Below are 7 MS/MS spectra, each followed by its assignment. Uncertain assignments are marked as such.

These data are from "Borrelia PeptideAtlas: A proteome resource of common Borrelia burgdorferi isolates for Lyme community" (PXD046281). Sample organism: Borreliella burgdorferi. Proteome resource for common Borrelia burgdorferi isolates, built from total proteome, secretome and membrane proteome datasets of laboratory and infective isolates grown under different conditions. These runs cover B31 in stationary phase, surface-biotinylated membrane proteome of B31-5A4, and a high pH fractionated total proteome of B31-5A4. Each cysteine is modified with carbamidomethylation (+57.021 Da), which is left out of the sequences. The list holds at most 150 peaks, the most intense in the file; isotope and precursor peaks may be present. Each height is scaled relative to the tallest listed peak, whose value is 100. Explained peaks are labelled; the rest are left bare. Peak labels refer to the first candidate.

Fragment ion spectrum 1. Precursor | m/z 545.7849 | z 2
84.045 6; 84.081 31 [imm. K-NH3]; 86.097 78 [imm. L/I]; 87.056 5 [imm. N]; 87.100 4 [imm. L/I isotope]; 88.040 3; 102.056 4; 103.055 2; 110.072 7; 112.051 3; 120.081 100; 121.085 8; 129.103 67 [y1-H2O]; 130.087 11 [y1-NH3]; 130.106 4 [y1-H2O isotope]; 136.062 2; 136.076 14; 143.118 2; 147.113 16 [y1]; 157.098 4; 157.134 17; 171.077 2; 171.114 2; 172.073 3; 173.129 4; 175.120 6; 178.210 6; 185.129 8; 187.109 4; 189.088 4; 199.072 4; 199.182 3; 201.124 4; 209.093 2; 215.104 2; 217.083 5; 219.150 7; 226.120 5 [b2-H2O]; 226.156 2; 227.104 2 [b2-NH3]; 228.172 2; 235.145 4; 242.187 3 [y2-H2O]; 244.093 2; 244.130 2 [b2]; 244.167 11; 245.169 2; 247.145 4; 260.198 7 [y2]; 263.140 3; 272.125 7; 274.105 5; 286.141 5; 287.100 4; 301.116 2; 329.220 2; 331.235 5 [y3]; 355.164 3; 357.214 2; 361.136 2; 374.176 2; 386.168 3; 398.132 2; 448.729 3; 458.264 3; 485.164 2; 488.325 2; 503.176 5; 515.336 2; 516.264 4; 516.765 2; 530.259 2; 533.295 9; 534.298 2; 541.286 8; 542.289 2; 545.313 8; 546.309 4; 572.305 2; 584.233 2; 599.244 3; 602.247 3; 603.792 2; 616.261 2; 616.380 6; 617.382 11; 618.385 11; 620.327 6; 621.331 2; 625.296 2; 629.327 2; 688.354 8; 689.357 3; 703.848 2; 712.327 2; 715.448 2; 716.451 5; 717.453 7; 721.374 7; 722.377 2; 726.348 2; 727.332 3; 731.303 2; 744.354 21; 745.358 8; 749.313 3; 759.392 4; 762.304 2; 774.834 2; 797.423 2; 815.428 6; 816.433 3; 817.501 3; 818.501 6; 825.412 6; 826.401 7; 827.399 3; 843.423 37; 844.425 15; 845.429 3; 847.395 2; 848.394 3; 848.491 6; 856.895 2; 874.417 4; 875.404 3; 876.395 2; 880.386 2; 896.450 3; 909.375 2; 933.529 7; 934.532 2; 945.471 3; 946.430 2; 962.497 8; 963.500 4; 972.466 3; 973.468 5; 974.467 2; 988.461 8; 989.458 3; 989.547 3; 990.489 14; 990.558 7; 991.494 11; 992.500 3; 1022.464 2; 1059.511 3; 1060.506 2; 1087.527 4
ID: KN[Deamidated]WNTN[Deamidated]ALK
Chance of being right: 40%
Could also be: KN[Deamidated]WN[Deamidated]TNALK (prob. 25%); KN[Deamidated]WNTNALK as its M+1 isotope (prob. 15%); KNWN[Deamidated]TN[Deamidated]ALK (prob. 5%)

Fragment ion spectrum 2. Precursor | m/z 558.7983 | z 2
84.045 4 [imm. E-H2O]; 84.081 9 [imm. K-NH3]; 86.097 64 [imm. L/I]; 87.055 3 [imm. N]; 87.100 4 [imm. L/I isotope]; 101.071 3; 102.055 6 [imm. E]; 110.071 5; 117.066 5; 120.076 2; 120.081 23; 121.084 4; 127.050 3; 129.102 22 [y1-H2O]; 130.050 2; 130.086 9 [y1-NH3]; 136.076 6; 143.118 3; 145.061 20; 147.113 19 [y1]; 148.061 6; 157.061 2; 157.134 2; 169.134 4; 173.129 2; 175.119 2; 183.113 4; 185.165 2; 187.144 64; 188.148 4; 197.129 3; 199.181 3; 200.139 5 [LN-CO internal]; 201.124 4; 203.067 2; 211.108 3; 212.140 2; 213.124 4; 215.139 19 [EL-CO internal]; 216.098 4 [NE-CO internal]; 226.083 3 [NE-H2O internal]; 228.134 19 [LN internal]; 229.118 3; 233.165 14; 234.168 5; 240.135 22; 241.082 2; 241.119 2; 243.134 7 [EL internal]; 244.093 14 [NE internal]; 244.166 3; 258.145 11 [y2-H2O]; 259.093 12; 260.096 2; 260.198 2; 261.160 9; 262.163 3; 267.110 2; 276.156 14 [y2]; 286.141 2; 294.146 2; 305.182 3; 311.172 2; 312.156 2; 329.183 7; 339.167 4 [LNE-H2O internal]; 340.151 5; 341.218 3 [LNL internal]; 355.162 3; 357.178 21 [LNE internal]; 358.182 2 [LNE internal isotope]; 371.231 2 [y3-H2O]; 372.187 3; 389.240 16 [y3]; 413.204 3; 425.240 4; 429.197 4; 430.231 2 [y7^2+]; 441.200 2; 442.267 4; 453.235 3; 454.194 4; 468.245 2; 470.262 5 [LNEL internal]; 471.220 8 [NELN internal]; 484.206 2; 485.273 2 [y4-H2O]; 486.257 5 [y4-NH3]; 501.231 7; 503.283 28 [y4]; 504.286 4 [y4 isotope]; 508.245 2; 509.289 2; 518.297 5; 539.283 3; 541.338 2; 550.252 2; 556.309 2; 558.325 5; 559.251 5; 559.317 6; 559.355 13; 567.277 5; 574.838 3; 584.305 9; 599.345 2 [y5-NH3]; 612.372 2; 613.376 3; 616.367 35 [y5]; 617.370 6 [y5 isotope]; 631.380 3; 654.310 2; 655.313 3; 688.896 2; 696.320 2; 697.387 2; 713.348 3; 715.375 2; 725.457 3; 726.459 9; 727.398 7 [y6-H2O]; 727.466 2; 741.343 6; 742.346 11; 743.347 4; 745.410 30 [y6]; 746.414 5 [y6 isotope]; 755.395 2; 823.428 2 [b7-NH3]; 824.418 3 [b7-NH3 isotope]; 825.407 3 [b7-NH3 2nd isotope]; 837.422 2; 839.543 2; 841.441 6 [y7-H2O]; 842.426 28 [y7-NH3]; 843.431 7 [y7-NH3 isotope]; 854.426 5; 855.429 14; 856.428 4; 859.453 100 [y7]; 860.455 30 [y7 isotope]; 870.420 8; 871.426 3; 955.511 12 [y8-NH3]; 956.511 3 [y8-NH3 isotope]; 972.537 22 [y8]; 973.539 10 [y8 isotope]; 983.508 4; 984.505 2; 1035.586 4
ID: [Acetyl]-TLNELNLEK as its M+1 isotope
Chance of being right: 90%
Could also be: none

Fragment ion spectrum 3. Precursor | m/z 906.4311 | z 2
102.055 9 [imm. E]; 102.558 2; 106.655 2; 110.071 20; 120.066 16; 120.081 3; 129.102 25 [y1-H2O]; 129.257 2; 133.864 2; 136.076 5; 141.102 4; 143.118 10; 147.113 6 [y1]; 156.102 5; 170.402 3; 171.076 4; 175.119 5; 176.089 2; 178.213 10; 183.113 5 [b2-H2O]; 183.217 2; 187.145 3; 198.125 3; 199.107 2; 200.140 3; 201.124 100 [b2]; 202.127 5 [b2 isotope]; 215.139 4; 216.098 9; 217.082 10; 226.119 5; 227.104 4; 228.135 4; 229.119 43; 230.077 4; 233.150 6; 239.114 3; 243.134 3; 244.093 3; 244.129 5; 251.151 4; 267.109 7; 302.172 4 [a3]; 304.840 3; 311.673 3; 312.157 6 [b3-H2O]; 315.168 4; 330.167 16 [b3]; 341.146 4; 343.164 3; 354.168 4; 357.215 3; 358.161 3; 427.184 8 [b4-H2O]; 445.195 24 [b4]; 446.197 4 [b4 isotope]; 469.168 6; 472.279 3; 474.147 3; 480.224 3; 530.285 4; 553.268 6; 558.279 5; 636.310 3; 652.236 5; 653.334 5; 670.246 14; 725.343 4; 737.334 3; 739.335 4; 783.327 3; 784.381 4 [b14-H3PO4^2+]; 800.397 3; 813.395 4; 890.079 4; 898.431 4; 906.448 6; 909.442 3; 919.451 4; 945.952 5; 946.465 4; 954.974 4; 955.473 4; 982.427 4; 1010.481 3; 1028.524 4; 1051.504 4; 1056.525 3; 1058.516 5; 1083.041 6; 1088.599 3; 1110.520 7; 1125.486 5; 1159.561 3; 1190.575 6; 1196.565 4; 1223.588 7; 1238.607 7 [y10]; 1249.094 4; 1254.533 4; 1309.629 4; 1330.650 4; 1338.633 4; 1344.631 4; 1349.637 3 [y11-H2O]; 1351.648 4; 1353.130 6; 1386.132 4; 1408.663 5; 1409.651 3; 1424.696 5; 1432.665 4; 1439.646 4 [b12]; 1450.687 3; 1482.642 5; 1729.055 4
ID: LSEN[Deamidated]ERKLAT[Phospho]SEPEK
Chance of being right: 50%
Could also be: LSEN[Deamidated]ERKLATS[Phospho]EPEK (prob. 25%); LSENERKLAT[Phospho]SEPEK as its M+1 isotope (prob. 10%)

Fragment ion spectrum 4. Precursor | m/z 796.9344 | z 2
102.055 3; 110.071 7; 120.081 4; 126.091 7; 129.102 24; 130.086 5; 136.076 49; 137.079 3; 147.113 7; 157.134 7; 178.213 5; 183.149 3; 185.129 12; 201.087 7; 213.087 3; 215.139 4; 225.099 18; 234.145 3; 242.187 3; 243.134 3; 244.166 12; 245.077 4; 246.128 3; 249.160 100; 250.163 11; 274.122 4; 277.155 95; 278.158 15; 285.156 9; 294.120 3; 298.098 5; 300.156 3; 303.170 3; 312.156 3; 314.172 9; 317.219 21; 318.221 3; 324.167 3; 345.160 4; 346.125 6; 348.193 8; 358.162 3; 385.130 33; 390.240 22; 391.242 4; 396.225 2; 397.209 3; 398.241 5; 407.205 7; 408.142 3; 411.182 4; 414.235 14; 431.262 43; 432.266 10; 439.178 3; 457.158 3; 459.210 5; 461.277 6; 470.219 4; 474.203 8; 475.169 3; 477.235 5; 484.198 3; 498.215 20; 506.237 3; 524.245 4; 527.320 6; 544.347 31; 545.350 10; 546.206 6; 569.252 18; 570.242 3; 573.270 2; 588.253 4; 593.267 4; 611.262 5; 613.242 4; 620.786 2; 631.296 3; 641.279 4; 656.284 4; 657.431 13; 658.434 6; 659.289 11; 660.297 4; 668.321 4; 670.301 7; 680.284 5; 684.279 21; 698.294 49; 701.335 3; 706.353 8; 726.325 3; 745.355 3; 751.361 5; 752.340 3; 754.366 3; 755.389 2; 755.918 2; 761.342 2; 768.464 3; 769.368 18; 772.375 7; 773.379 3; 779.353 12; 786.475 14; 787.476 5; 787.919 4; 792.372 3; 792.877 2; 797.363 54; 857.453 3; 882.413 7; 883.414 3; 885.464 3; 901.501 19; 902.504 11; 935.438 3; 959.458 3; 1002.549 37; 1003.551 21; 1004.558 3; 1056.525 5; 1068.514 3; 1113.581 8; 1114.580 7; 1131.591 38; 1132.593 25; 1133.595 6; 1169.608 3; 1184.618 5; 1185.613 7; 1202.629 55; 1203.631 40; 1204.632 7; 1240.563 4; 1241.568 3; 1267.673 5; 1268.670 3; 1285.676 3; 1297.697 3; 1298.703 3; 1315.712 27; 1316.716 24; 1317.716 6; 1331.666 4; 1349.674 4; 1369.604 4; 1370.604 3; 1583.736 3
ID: none found

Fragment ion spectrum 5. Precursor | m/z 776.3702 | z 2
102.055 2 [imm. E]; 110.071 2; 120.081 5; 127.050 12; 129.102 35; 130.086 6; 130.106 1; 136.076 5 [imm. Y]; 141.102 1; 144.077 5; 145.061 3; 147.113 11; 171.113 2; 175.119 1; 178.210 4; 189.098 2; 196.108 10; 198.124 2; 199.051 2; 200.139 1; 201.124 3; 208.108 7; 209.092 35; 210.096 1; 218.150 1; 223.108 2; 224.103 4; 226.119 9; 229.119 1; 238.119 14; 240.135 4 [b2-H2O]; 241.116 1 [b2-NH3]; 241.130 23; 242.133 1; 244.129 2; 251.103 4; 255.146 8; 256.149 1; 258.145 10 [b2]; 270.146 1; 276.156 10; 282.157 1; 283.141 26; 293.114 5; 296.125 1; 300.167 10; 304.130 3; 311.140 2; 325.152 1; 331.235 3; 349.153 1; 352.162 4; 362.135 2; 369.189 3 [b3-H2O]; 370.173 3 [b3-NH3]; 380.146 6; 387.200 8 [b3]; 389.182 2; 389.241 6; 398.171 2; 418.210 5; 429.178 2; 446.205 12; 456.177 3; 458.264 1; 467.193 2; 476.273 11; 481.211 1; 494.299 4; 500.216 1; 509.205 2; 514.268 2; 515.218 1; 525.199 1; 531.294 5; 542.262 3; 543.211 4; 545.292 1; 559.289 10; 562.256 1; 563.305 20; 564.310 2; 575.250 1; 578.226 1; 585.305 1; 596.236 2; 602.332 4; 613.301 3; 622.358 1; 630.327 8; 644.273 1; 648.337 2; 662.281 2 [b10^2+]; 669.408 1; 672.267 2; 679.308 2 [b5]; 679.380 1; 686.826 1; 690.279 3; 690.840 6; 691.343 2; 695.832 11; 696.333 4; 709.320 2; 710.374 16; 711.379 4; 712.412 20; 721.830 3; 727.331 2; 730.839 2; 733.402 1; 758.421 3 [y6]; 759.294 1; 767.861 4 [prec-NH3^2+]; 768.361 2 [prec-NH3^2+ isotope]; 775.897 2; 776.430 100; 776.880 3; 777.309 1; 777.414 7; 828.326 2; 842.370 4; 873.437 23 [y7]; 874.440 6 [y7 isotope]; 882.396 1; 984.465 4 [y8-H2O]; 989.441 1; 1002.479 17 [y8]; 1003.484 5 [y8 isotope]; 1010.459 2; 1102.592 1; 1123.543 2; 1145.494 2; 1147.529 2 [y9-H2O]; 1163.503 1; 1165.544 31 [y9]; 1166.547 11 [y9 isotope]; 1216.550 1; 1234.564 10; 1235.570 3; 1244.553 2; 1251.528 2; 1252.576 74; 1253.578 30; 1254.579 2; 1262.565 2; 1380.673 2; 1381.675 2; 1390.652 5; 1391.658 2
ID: KEEYEN[Deamidated]TIEWPI
Chance of being right: 75%
Could also be: KEEYENTIEWPI as its M+1 isotope (prob. 15%)
Deamidation and a 13C precursor both add about 1 Da.

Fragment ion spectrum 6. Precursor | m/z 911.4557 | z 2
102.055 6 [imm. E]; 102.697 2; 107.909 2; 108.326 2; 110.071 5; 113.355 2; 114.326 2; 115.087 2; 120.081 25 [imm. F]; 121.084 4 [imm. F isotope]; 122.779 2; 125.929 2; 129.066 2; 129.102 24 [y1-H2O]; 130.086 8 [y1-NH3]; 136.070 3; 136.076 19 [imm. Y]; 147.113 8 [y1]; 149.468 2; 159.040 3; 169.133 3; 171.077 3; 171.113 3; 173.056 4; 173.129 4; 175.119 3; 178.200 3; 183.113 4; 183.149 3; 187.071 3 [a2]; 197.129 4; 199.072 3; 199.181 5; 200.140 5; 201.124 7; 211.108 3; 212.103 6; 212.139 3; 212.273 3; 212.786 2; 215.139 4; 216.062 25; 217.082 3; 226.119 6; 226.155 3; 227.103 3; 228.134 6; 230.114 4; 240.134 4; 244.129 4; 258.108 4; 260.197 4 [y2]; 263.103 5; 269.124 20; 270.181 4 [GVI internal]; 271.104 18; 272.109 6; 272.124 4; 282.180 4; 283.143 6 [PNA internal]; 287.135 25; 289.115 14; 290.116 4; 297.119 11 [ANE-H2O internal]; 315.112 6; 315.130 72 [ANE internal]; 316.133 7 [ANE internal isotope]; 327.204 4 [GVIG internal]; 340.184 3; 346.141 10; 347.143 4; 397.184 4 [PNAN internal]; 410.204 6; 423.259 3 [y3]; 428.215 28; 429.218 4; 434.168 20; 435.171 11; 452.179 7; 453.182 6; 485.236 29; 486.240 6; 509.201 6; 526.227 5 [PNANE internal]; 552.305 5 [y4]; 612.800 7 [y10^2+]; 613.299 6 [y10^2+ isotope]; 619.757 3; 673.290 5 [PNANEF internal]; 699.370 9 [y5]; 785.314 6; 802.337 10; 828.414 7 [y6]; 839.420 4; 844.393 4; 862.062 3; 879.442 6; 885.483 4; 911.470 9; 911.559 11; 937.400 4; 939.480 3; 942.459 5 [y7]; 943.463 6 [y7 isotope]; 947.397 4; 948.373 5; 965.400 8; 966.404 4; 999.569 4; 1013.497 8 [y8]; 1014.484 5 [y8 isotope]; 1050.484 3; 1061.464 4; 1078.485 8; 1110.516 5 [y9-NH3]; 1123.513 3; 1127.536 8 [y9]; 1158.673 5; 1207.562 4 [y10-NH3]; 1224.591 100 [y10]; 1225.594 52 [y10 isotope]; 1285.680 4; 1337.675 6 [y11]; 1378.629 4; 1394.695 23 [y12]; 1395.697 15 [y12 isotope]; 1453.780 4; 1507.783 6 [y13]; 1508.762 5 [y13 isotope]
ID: [Acetyl]-DGVIGLPNANEFEYIK as its M+1 isotope
Chance of being right: 99%
Could also be: none

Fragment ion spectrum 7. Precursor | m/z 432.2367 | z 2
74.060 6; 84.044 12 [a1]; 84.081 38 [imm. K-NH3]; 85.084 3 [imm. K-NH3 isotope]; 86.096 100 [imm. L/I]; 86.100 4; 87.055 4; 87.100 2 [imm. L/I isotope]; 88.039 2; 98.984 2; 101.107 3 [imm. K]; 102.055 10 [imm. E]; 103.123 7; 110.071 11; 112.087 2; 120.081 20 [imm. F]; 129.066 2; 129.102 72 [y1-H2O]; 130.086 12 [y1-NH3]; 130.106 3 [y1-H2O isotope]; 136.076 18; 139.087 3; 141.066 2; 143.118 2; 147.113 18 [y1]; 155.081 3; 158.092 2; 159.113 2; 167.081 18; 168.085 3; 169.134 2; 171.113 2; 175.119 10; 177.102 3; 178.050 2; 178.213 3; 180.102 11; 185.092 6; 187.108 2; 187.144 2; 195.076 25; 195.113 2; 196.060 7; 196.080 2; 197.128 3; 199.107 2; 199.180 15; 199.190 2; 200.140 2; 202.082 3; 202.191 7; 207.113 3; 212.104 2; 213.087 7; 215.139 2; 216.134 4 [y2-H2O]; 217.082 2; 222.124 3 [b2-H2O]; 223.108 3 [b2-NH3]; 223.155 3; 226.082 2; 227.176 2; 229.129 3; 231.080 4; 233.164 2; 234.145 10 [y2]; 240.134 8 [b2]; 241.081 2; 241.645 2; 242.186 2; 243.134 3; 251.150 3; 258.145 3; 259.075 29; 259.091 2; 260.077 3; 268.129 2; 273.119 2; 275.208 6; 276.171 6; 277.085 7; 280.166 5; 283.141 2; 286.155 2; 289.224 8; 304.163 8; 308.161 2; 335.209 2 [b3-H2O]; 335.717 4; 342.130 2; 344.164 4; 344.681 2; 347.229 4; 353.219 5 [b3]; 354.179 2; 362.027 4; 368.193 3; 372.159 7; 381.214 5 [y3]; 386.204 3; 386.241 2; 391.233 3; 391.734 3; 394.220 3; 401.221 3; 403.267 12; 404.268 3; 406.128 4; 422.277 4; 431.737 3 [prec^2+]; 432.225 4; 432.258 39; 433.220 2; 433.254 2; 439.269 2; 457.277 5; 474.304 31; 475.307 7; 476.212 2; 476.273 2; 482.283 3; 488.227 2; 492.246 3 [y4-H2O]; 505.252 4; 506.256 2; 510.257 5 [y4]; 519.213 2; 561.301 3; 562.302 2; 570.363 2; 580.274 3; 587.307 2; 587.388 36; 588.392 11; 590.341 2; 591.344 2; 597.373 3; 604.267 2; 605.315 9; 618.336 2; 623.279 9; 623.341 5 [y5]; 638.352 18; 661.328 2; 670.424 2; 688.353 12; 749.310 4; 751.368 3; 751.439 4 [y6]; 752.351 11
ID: [Glu->pyro-Glu]-EKLEFSK as its M+1 isotope
Chance of being right: 90%
Could also be: none